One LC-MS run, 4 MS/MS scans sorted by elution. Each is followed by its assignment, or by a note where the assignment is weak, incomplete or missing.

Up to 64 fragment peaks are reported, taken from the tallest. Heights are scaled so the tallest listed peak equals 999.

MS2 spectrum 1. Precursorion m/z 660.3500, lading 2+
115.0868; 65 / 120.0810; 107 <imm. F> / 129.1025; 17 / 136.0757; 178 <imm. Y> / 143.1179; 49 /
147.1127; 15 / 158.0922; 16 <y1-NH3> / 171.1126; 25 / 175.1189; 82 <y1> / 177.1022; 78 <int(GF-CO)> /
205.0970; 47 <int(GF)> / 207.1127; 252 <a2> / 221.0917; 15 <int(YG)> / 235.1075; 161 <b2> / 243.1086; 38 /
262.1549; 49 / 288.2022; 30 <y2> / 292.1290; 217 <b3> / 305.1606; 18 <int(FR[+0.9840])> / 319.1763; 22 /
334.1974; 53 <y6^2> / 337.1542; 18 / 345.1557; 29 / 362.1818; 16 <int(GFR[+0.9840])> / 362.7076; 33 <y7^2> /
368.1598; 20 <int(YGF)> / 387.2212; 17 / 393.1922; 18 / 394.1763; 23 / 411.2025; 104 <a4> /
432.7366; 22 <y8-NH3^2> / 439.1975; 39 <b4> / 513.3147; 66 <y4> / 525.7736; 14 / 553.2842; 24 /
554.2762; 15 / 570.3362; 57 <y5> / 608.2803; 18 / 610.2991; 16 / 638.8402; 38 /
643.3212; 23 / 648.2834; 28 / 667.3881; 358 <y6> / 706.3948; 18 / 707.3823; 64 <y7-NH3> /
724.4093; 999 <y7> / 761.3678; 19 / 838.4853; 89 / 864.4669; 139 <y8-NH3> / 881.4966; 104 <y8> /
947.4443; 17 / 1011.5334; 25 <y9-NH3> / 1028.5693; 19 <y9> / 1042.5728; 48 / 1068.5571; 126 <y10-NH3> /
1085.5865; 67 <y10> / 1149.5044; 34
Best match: AYGFR[+0.9840]GPGPQLR (confidence 90%)
Monoisotopic mass: 1318.6782 Da
Precursor error: +5.5 ppm
Share of listed intensity explained: 82%
From protein: Chromogranin-A (CHGA, P10645)
Position in protein: 380-391

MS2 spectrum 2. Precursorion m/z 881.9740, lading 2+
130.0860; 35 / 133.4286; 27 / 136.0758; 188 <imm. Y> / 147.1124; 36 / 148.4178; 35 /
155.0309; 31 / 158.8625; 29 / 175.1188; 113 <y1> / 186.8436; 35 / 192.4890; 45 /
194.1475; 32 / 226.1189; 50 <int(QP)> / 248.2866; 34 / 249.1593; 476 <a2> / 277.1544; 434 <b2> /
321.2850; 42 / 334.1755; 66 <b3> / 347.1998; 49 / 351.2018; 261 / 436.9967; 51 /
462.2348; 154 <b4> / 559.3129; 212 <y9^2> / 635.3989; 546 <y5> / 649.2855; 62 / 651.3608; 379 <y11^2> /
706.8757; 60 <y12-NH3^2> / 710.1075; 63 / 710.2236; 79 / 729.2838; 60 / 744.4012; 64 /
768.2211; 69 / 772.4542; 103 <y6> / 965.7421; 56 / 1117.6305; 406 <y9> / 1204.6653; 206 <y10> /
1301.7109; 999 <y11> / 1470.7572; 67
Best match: YLGQPSPFTHPHLLR (confidence 99%)
Monoisotopic mass: 1761.9315 Da
Precursor error: +1.1 ppm
Share of listed intensity explained: 78%
From protein: Xaa-Pro aminopeptidase 3 (XPNPEP3, Q9NQH7)
Position in protein: 45-59

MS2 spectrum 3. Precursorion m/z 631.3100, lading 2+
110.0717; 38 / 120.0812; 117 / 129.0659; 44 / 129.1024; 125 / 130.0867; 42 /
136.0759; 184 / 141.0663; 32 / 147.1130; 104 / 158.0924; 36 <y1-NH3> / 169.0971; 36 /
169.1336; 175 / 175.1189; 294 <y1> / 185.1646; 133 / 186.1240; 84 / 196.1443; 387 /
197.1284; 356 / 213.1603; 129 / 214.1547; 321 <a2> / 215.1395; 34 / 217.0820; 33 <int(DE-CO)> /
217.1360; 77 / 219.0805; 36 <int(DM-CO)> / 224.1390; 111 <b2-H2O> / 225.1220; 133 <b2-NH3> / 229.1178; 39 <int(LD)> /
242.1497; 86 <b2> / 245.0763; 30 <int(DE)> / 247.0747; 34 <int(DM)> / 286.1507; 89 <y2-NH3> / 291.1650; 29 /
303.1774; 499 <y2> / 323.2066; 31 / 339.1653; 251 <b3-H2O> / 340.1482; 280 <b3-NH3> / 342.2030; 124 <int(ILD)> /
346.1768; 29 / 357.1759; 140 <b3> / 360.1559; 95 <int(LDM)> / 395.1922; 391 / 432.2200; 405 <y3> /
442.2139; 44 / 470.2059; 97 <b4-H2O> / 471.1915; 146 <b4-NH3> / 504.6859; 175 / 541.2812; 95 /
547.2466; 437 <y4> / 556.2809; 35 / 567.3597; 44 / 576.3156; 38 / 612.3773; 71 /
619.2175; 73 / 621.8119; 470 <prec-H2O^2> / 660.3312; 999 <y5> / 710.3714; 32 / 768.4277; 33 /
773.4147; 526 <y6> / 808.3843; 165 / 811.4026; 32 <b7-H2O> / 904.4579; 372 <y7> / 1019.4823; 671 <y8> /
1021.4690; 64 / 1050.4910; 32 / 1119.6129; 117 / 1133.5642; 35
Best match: QLDMILDEQR via the M+1 peak (confidence 90%)
Monoisotopic mass: 1259.6180 Da
Share of listed intensity explained: 65%
From protein: Protein ERGIC-53 (LMAN1, P49257)
Position in protein: 351-360

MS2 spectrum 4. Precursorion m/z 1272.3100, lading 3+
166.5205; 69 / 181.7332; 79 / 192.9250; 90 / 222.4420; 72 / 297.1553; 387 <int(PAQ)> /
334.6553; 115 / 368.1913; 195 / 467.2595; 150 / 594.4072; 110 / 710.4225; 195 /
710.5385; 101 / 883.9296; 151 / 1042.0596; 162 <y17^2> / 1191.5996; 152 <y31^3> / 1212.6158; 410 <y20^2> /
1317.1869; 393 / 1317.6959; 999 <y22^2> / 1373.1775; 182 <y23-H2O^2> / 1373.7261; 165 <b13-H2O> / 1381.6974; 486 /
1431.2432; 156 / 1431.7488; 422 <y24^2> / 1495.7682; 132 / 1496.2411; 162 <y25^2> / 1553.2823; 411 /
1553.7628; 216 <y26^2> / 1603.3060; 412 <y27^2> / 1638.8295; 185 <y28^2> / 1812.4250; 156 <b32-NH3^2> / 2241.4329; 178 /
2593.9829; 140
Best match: IEPAQAVDEVEPLPEDYYTRPVN[+0.9840]LTEVTTLQQR (confidence 45%); or IEPAQAVDEVEPLPEDYYTRPVNLTEVTTLQQ[+0.9840]R (confidence 20%); or IEPAQAVDEVEPLPEDYYTRPVNLTEVTTLQ[+0.9840]QR (confidence 20%)
The fragments leave the site open.
From protein: Dynactin subunit 4 (DCTN4, Q9UJW0)
Position in protein: 216-248

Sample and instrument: Taxonomy: Homo sapiens. Enzymatic digestion was performed using trypsin. The experiment used HCD for fragmentation.